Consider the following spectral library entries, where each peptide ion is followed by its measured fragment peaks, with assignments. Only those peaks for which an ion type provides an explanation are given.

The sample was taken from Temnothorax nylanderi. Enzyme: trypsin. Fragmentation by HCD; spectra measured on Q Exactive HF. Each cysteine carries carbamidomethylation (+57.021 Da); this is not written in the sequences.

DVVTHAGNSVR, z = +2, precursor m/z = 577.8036
175.119(22) <y1>
187.108(93) <a2>
215.103(91) <b2>
314.172(24) <b3>
370.695(81) <y7++>
415.218(19) <b4>
421.218(35) <y8++>
470.753(31) <y9++>
532.284(52) <y5>
569.285(19) <p-NH3++>
603.322(100) <y6>
740.384(57) <y7>
841.426(90) <y8>
940.501(26) <y9>
Estimated confidence: 90%

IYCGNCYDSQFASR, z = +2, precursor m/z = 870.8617
175.120(26) <y1>
249.160(97) <a2>
262.151(30) <y2>
277.157(25) <b2>
324.103(22) <internal YC>
332.102(39) <internal CGN>
333.190(28) <y3>
480.257(24) <y4>
695.347(80) <y6>
810.374(79) <y7>
973.445(70) <y8>
1133.475(50) <y9>
1247.516(31) <y10>
1287.519(16) <y11-NH3>
1304.532(100) <y11>
1464.569(65) <y12>
Estimated confidence: 99%